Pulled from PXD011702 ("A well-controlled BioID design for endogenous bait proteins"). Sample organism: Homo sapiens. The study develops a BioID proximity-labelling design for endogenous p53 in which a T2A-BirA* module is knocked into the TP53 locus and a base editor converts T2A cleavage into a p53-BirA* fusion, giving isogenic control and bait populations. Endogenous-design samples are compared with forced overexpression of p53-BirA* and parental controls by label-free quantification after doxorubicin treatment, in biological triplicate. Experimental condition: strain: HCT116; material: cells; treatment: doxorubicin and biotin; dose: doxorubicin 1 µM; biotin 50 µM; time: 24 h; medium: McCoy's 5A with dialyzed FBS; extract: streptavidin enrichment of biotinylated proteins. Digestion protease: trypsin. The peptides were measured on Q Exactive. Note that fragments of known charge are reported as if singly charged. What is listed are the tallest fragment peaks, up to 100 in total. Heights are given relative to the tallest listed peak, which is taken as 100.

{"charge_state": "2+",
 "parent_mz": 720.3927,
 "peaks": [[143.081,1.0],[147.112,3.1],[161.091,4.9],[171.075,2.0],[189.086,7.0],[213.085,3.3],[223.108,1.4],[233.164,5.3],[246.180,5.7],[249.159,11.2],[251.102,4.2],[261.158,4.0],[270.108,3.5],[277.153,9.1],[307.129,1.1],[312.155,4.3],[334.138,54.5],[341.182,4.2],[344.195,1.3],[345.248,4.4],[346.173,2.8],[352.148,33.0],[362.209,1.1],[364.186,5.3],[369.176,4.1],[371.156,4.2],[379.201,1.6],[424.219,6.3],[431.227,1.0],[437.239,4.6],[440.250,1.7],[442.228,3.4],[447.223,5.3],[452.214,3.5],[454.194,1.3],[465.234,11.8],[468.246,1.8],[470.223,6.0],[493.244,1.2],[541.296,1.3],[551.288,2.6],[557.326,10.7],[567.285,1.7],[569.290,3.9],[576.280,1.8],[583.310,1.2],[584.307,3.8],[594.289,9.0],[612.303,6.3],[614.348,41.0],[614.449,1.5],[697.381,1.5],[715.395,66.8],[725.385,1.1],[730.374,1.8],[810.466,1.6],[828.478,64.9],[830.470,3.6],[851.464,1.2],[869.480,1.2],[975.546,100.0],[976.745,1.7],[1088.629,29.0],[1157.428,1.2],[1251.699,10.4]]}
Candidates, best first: {"TSYLFITGPDVVK": "99%"}
Mass error: +0.0 ppm; Intensity explained: 91%; Cleavages seen: 10 of 12; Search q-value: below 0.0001; Organism: Homo sapiens; Residues the ladder does not order: T1-S2, P9-D10
Peak annotations:
mz,ion
147.112,y1
246.180,y2
345.248,y3
557.326,y5
614.348,y6
715.395,y7
828.478,y8
975.546,y9
1088.629,y10
1251.699,y11
189.086,b2
352.148,b3
465.234,b4
612.303,b5
725.385,b6
697.381,y7-H2O
810.466,y8-H2O
171.075,b2-H2O
334.138,b3-H2O
447.223,b4-H2O
594.289,b5-H2O
161.091,a2
437.239,a4
584.307,a5
213.085,PD internal
223.108,SY-CO internal
233.164,LF-CO internal
249.159,YL-CO internal
251.102,SY internal
261.158,LF internal
270.108,GPD internal
277.153,YL internal
312.155,PDV internal
344.195,FIT-H2O internal
346.173,SYL-H2O internal
362.209,FIT internal
364.186,SYL internal
369.176,GPDV internal
371.156,TGPD internal
424.219,YLF internal